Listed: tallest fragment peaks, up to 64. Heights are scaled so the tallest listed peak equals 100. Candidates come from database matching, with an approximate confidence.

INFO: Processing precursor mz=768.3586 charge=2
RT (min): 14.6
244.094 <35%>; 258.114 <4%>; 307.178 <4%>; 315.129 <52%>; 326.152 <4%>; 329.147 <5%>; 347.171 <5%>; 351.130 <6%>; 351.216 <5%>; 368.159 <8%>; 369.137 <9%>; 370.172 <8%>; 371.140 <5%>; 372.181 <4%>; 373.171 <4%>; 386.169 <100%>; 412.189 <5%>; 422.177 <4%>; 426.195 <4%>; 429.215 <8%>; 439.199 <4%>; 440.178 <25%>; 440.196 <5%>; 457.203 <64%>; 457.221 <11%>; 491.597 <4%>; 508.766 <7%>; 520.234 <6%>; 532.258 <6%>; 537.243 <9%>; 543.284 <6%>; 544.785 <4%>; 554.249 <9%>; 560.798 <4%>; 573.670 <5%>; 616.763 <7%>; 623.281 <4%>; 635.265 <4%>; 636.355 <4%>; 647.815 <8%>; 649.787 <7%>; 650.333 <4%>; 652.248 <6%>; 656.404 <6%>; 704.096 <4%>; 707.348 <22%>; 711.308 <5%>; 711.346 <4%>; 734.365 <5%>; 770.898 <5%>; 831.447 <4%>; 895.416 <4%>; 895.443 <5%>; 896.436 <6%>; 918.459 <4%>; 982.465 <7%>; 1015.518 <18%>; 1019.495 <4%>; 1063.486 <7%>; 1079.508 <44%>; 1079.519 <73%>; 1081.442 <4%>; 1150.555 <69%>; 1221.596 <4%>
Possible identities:
  DQAAAPSSTGISQM(ox)R [almost certain]
Formula: C60H102N20O25S
Calculated mass: 1534.7046 Da
Precursor error: -1.3 ppm
From protein: Peptidase, M23/M37 family (BruAb1_0900, Q57DL9)
Residues: 293-307
Observed mass: 1534.703 Da
Assigned peaks: 244.094: b2 | 315.129: b3 | 368.159: b4-18 | 369.137: b4-17 | 373.171: int PSST | 386.169: b4 | 439.199: b5-18 | 440.178: b5-17 | 457.203: b5 | 537.243: y4 | 554.249: b6 | 623.281: b7-18 | 650.333: y5 | 707.348: y6 | 711.308: b8-17 | 895.443: y8 | 982.465: y9 | 1015.518: y10-64 | 1079.519: y10 | 1150.555: y11 | 1221.596: y12

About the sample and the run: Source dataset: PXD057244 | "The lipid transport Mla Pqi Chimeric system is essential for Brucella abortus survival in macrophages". Sample origin: Brucella abortus. Sample conditions: material: cell lysate; extract: Strep-tag affinity pull-down of MpcA (MagStrep XT beads). Proteins were cut into peptides with trypsin. MS instrument: timsTOF Pro.